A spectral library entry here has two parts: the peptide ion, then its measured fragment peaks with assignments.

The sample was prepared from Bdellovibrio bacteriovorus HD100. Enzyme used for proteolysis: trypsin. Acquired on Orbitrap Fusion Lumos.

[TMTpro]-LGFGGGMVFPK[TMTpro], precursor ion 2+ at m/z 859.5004
1562.872: 17 | 1560.867: 22 | 1557.856: 31 | 1556.857: 19
1539.851: 2 | 1496.949: 2 | 1492.928: 2 | 1488.832: 3
1485.826: 2 | 1413.799: 2 | 1300.700: 11 y10 | 1170.627: 40 b9
1142.634: 9 a9 | 1096.612: 7 y8 | 1039.590: 4 y7 | 1023.558: 44 b8
995.565: 8 a8 | 982.567: 3 y6 | 924.491: 33 b7 | 922.576: 3
896.496: 9 a7 | 857.580: 3 | 844.441: 2 | 831.563: 4
827.538: 7 | 827.039: 3 | 796.498: 5 | 795.466: 100
794.515: 7 y4 | 793.450: 17 b6 | 778.440: 3 | 768.438: 4
746.472: 39 | 736.430: 5 b5 | 728.461: 12 | 718.478: 11
695.439: 33 y3 | 685.419: 3 | 682.409: 4 | 679.408: 8 b4
677.428: 2 y3-H2O | 647.403: 21 | 629.393: 4 | 622.386: 13 b3
594.391: 6 a3 | 578.277: 2 | 565.361: 11 | 555.258: 2
548.372: 98 y2 | 547.368: 4 | 546.357: 8 | 534.357: 2
519.344: 4 | 475.319: 12 b2 | 451.319: 24 y1 | 418.298: 43 b1
390.303: 15 a1 | 388.287: 8 | 388.236: 2 | 305.214: 19 whole tag
233.179: 7 | 232.177: 4 | 230.170: 13 | 226.821: 13
Reliability: 99%

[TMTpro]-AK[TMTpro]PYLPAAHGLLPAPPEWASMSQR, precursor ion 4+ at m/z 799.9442
2981.746: 6 | 1639.822: 2 y15 | 1469.712: 5 y13 | 1444.789: 3
1356.633: 48 y12 | 1259.573: 5 y11 | 1216.624: 7 | 1215.620: 5
1188.547: 20 y10 | 1182.633: 3 | 1181.753: 4 b5 | 1171.517: 4 y10-NH3
1122.634: 2 | 1091.491: 15 y9 | 1069.553: 5 | 1005.113: 2 b14 2+
994.436: 5 y8 | 921.066: 6 b12 2+ | 874.500: 4 | 865.398: 8 y7
864.525: 14 b11 2+ | 850.528: 4 | 807.983: 13 b10 2+ | 790.951: 10
777.951: 7 | 767.946: 10 | 749.433: 21 | 735.435: 11
710.943: 47 b8 2+ | 696.945: 6 | 692.892: 35 | 679.323: 5 y6
675.425: 26 b7 2+ | 664.380: 10 | 661.427: 5 | 614.380: 10 b12 3+
594.775: 43 y10 2+ | 591.381: 39 b5 2+ | 576.686: 29 b11 3+ | 567.354: 24
538.991: 100 b10 3+ | 519.984: 25 b9 3+ | 451.319: 9 | 450.953: 2
450.230: 10 | 436.234: 4 | 418.299: 3 | 413.740: 4
404.779: 7 b2 2+ | 388.287: 3 | 385.709: 6 | 376.251: 3 b1
357.198: 3 | 342.129: 3 | 324.155: 2 PPE internal | 308.171: 4 HGL internal
307.200: 2 | 305.214: 3 whole tag | 240.134: 2 PAA internal | 230.170: 2
226.835: 2 | 226.819: 19 | 223.082: 2 | 110.071: 13 immonium H
Reliability: 99%

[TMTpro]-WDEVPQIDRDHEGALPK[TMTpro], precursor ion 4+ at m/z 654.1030
1651.856: 6 | 1647.825: 5 | 1646.992: 5 | 1639.828: 4
1544.823: 4 | 1484.764: 4 | 1416.748: 5 | 1345.720: 5
1204.602: 5 | 1195.618: 5 | 1119.518: 8 | 1091.518: 6
1048.477: 7 | 1025.502: 3 | 976.974: 10 b14 2+ | 962.976: 10
903.994: 26 | 902.982: 19 | 902.567: 16 | 900.985: 17
896.455: 5 | 890.486: 13 y13 2+ | 848.422: 7 b11 2+ | 834.430: 38 b4
820.445: 19 | 806.438: 5 a4 | 779.895: 8 b10 2+ | 777.934: 4 y11 2+
772.911: 4 | 767.414: 10 | 745.444: 4 | 735.362: 61 b3
721.457: 7 | 707.368: 6 a3 | 651.985: 7 | 650.420: 11
627.972: 20 b13 3+ | 606.320: 26 b2 | 583.294: 8 | 560.262: 11
548.372: 100 y2 | 546.265: 8 | 524.743: 22 | 512.258: 5
503.351: 11 | 496.234: 5 | 491.292: 6 b1 | 482.236: 3
451.320: 30 y1 | 431.711: 4 | 418.299: 5 | 417.714: 7
404.282: 6 | 402.752: 3 | 388.289: 5 | 361.233: 3
323.225: 18 | 305.214: 9 whole tag | 274.690: 30 y2 2+ | 233.180: 3
230.170: 7 | 226.828: 8 | 226.812: 4 | 226.118: 3 PQ internal
Reliability: 99%

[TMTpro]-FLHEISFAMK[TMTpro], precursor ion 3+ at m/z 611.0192
1487.348: 2 | 1421.970: 2 | 1155.834: 3 | 1095.622: 2
1079.561: 2 | 1000.587: 5 y6 | 962.477: 5 | 887.495: 22 y5
870.453: 2 | 850.536: 3 | 831.466: 9 b4 | 803.475: 3 a4
800.467: 13 y4 | 793.477: 3 | 778.398: 3 | 775.468: 3
770.381: 5 | 752.657: 3 | 749.438: 3 | 745.460: 4
718.407: 4 | 702.426: 10 b3 | 674.428: 5 a3 | 671.314: 5
661.386: 4 | 653.396: 27 y3 | 636.747: 2 | 636.397: 3
632.431: 2 | 622.394: 2 | 582.359: 34 y2 | 580.826: 5 b7-H2O 2+
565.366: 92 b2 | 537.370: 6 a2 | 516.295: 22 b6 2+ | 507.289: 39 b6-H2O 2+
472.779: 18 b5 2+ | 452.282: 22 b1 | 451.319: 49 y1 | 418.994: 9
418.297: 8 | 416.237: 100 b4 2+ | 416.035: 11 | 402.240: 13
388.288: 8 | 356.070: 90 | 355.069: 62 | 351.716: 78 b3 2+
351.214: 7 | 337.719: 14 | 323.224: 9 | 305.213: 12 whole tag
299.060: 18 | 286.009: 10 | 285.009: 14 | 267.108: 5 HE internal
240.095: 11 | 239.095: 18 | 233.180: 5 | 230.170: 8
226.822: 42 | 222.086: 5 | 110.071: 50 immonium H
Reliability: 99%

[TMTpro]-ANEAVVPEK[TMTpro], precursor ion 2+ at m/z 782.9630
1574.137: 2 | 1409.802: 10 | 1408.788: 2 | 1407.802: 8
1404.785: 17 | 1403.781: 12 | 1392.796: 1 | 1387.762: 2
1333.745: 2 | 1260.710: 2 | 1189.679: 3 y8 | 1114.602: 3 b8
1096.589: 2 b8-H2O | 946.586: 4 y6 | 896.416: 2 | 888.510: 57 b6
875.553: 5 y5 | 871.484: 2 b6-NH3 | 870.503: 1 b6-H2O | 860.516: 4 a6
789.442: 61 b5 | 788.448: 2 | 776.482: 23 y4 | 774.453: 2 precursor-NH3 2+
773.958: 2 precursor-H2O 2+ | 761.447: 6 a5 | 745.427: 3 | 690.373: 33 b4
677.414: 100 y3 | 676.412: 3 | 662.381: 5 a4 | 620.327: 2
619.337: 13 b3 | 612.280: 1 | 591.342: 5 a3 | 580.362: 2 y2
522.297: 3 | 520.286: 2 | 517.281: 2 | 516.275: 1
490.294: 6 b2 | 451.319: 20 y1 | 414.197: 2 NEAV internal | 388.288: 3
376.251: 13 b1 | 348.256: 4 a1 | 315.130: 2 NEA internal | 305.213: 6 whole tag
248.173: 1 | 232.177: 4 | 230.170: 5 | 226.832: 6
226.816: 14
Reliability: 99%

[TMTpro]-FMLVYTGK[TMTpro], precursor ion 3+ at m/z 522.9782
1090.543: 1 | 959.542: 2 | 958.543: 1 b5 | 875.555: 1
871.523: 2 y5 | 853.516: 2 y5-H2O | 795.475: 40 b4 | 772.451: 16 y4
767.478: 6 a4 | 754.441: 7 y4-H2O | 705.426: 4 | 696.406: 100 b3
668.411: 15 a3 | 624.910: 4 | 619.372: 8 | 609.388: 44 y3
591.379: 3 y3-H2O | 583.322: 88 b2 | 555.327: 7 a2 | 508.341: 75 y2
507.339: 3 | 473.793: 3 | 462.328: 1 | 461.299: 4
452.283: 44 b1 | 451.320: 28 y1 | 451.280: 2 | 424.286: 8 a1
418.299: 2 | 388.288: 3 | 377.725: 4 y4-H2O 2+ | 348.706: 1
323.226: 2 | 306.691: 1 | 305.215: 8 whole tag | 305.197: 1 y3 2+
301.059: 3 | 299.060: 2 | 265.118: 5 YT internal | 263.139: 2 VY internal
237.123: 9 YT-CO internal | 235.143: 2 VY-CO internal | 233.180: 3 | 232.176: 2
230.170: 5 | 226.824: 15 | 223.063: 2 | 136.075: 60 immonium Y
Reliability: 99%